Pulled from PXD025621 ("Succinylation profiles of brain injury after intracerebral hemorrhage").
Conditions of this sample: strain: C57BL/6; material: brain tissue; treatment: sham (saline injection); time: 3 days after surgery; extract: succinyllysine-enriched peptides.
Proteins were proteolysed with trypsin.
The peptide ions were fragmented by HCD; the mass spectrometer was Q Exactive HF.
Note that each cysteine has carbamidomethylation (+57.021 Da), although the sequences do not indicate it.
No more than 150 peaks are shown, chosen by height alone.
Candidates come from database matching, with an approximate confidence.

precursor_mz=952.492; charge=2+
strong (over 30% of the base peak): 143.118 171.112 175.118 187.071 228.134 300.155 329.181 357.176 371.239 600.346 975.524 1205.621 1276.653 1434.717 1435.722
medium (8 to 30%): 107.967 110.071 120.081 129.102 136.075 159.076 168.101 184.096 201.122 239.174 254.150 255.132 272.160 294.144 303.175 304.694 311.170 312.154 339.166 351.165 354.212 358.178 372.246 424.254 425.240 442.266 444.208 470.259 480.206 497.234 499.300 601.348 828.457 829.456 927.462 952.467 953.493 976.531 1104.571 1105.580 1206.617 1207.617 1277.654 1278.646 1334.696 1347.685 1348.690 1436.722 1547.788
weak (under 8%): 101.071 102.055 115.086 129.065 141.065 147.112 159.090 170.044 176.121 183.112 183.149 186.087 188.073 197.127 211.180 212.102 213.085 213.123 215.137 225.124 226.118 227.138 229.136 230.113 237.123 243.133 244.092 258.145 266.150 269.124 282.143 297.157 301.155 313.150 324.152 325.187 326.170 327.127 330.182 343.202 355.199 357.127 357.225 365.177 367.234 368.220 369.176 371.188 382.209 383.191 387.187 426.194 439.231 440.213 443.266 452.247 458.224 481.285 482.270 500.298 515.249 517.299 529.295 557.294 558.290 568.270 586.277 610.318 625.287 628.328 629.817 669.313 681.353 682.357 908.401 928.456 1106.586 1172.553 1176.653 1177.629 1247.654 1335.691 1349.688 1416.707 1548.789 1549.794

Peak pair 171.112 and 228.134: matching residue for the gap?
The distance between the peaks is 57.022, which fits the residue mass of glycine (G), 57.021.

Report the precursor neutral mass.
Mass (neutral) 1902.969 Da, computed as (m/z − 1.00728) × 2.

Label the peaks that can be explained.
mz,ion
175.118,y1
371.239,y3
499.300,y4
600.346,y5
828.457,y6
975.524,y7
1104.571,y8
1205.621,y9
1276.653,y10
1347.685,y11
1434.717,y12
1547.788,y13
171.112,b2
228.134,b3
357.176,b4
470.259,b5
557.294,b6
628.328,b7
354.212,y3-NH3
481.285,y4-H2O
482.270,y4-NH3
629.817,y10-H2O²⁺
1416.707,y12-H2O
339.166,b4-H2O
452.247,b5-H2O
610.318,b7-H2O
681.353,b8-H2O
143.118,a2
329.181,a4
442.266,a5
529.295,a6
141.065,SA-H2O internal
159.076,SA internal
183.112,IS-H2O internal
187.071,GE internal
197.127,PV internal
201.122,IS internal
212.102,TQ-H2O internal
215.137,EI-CO internal
225.124,EI-H2O internal
226.118,QP internal
230.113,TQ internal
243.133,EI internal
254.150,ISA-H2O internal
272.160,ISA internal
282.143,LGE-H2O internal
300.155,LGE internal
325.187,QPV internal
387.187,GEIS internal
440.213,K[Succinyl]TQ-H2O internal
458.224,K[Succinyl]TQ internal
101.071,Imm-Q
102.055,Imm-E
120.081,Imm-F
176.121,y1 iso1
188.073,GE internal iso1
229.136,b3 iso1
330.182,a4 iso1
358.178,b4 iso1
372.246,y3 iso1
443.266,a5 iso1
601.348,y5 iso1
682.357,b8-H2O iso1
829.456,y6 iso1
976.531,y7 iso1
1105.580,y8 iso1
1106.586,y8 iso2
1206.617,y9 iso1
1207.617,y9 iso2
1277.654,y10 iso1
1278.646,y10 iso2
1348.690,y11 iso1
1349.688,y11 iso2
1435.722,y12 iso1
1436.722,y12 iso2
1548.789,y13 iso1
1549.794,y13 iso2

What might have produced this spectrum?
GLGEISAATEFK[Succinyl]TQPVR (almost certain, 99%)

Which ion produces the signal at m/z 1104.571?
m/z: 1104.571 | Ion: y8 | Description: the last 8 residues (EFKTQPVR), charge 1+